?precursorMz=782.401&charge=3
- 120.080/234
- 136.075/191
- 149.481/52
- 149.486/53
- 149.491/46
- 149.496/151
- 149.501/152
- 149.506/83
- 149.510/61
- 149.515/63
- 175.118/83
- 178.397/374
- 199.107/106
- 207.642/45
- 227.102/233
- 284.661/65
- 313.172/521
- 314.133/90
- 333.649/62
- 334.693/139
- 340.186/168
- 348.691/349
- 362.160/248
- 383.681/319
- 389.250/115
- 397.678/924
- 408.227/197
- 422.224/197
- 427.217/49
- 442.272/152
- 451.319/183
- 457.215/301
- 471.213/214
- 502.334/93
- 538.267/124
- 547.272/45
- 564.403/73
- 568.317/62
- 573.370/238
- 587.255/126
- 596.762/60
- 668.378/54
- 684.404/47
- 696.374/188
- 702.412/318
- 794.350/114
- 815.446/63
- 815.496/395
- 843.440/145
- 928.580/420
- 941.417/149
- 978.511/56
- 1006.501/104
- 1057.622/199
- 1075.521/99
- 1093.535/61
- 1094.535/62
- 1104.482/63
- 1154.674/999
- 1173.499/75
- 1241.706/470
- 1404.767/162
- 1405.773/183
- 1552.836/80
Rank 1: [+304.2071]-HGS[+79.9663]GAFYSPELLEALTLR 99%
Chemical formula: C97[13C]7H163N24[15N]2O33P
Monoisotopic mass: 2344.1789 Da
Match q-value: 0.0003
Source protein: Protein KTI12 homolog (KTI12, Q96EK9)
Taxon: Homo sapiens
Neutral mass: 2344.181 Da
Order taken from the database: G2-S3, T16-L17
Identified fragments: 1154.674 is y10; 397.678 is b5^2; 313.172 is b4-H3PO4^2; 1241.706 is y11; 928.580 is y8; 815.496 is y7; 348.691 is b5-H3PO4^2; 702.412 is y6; 362.160 is b4^2; 573.370 is y5; 120.080 is imm(F); 227.102 is int. PE; 471.213 is b6^2; 1057.622 is y9; 422.224 is b6-H3PO4^2; 136.075 is imm(Y); 696.374 is b5-H3PO4; 1405.773 is y12 iso1; 340.186 is int. PEL; 1404.767 is y12; 442.272 is b1; 941.417 is b6; 843.440 is b6-H3PO4; 587.255 is b8-H2O^2; 389.250 is y3; 794.350 is b5; 199.107 is int. PE-CO; 1006.501 is b7-H3PO4; 502.334 is y4; 314.133 is int. SPE; 175.118 is y1; 1173.499 is b8-H2O; 284.661 is b3-H3PO4^2; 1104.482 is b7; 333.649 is b3^2; 1094.535 is b8-H3PO4 iso1; 568.317 is b3-H3PO4; 1093.535 is b8-H3PO4; 427.217 is int. SPEL; 684.404 is y6-H2O; 547.272 is b8-H3PO4^2

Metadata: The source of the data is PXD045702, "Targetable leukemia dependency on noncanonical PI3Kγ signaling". The sample material stems from Homo sapiens. Digestion protease: trypsin. Mass spectrometer: Orbitrap Fusion Lumos. Fragmentation method: HCD.